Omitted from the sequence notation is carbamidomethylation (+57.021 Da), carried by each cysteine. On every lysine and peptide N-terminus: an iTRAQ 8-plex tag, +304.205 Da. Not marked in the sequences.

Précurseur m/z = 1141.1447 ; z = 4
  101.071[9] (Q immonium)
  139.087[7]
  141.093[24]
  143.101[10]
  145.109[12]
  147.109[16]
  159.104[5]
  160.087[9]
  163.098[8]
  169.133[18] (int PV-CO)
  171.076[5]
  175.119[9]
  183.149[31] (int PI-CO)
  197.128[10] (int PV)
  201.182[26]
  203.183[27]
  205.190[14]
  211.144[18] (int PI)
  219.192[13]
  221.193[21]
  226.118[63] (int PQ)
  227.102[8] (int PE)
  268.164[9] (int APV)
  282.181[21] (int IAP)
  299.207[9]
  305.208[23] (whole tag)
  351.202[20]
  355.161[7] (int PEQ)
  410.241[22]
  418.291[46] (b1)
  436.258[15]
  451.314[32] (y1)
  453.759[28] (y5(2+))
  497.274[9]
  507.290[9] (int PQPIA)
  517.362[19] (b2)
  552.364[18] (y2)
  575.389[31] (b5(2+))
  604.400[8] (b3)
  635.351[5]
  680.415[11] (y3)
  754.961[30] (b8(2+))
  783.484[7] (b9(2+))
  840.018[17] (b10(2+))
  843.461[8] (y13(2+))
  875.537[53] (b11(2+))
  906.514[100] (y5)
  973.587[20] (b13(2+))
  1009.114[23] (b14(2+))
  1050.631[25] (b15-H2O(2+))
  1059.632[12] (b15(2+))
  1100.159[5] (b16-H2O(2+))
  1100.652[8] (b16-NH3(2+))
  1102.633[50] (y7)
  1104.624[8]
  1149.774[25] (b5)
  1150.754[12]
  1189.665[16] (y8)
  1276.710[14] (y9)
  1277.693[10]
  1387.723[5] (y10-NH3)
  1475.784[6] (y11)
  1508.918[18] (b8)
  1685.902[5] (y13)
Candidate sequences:
* IVSIKPFN[+0.9840]GIAPVATVSSASTPQPIAQSSPVPEQTK isolated at M+1 - 80%
* IVSIKPFN[+0.9840]GIAPVATVSSASTPQ[+0.9840]PIAQSSPVPEQTK - 5%
Deamidation and a 13C precursor both add about 1 Da.
Protein match: Ferredoxin--NADP reductase (petH, B0JT35)
Residues: 62-97
Observed mass: 4560.550 Da (M+1 peak)

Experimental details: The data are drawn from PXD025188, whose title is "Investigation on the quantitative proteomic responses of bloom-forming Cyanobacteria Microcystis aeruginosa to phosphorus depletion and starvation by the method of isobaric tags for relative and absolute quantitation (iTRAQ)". The sample was sourced from Microcystis aeruginosa. The sample: strain: FACHB-905; material: cells; medium: BG-11 with varied phosphorus; time: 7 days; mixed conditions: phosphorus 5.4 mg/L (2 replicates), 0.054 mg/L (3 replicates), 0 mg/L (3 replicates); fraction: SCX fraction 9. The digest was prepared with trypsin. Data were collected with HCD fragmentation on Q Exactive HF.